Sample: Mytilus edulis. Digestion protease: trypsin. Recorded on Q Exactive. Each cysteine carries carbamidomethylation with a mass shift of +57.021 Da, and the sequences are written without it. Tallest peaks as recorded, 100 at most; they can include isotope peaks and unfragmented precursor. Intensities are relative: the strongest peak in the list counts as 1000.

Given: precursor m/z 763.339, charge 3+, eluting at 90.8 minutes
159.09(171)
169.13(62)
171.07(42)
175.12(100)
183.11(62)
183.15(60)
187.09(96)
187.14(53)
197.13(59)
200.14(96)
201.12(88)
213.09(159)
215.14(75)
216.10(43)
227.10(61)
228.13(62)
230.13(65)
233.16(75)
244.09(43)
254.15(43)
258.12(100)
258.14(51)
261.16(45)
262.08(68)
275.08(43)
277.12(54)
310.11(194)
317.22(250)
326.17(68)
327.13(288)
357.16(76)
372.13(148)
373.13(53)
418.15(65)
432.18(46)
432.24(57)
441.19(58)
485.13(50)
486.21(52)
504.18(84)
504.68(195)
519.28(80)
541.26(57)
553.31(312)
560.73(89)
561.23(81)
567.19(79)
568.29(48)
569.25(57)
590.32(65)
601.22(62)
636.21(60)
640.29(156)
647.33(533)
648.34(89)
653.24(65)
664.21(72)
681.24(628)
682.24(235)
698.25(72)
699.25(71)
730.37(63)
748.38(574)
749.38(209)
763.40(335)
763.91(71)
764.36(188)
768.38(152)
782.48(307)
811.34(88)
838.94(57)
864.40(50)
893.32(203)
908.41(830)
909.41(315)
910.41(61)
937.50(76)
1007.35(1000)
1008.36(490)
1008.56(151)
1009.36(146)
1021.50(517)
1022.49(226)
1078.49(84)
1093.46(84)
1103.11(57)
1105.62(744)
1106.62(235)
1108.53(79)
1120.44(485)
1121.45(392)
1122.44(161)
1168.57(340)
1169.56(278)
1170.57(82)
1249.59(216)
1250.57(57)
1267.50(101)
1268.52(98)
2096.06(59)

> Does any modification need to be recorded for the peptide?
Modifications to report: none.

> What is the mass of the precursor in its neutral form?
That works out to 2286.995 Da: (m/z − 1.00728) × 3.

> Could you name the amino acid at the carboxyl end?
K, that is, lysine.

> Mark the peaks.
317.22  y3
432.24  y4
519.28  y5
590.32  y6
647.33  y7
748.38  y8
908.41  y9
1021.50  y10
1168.57  y11
310.11  b3
567.19  b5
681.24  b6
893.32  b8
1007.35  b9
504.18  b9 2+
1120.44  b10
560.73  b10 2+
1267.50  b11
730.37  y8-H2O
1078.49  y20-NH3 2+
664.21  b6-NH3
653.24  a6
200.14  internal NI-CO
213.09  internal PD
216.10  internal GAS
228.13  internal NI
233.16  internal IF-CO
261.16  internal IF
262.08  internal CT
327.13  internal NPD
372.13  internal PCN
698.25  internal PCNPDN
561.23  b10 2+ isotope
648.34  y7 isotope
682.24  b6 isotope
909.41  y9 isotope
910.41  y9 2nd isotope
1008.36  b9 isotope
1009.36  b9 2nd isotope
1022.49  y10 isotope
1121.45  b10 isotope
1122.44  b10 2nd isotope

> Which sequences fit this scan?
DGHPCNPDNIFLCTGASDGIK
P(correct): 0.99

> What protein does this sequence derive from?
alanine transaminase (MEDL_40792, A0A8S3T1M6), residues 70 to 90.

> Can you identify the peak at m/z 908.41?
The peak at m/z 908.41 belongs to y9, i.e. the last 9 residues (CTGASDGIK), charge 1+.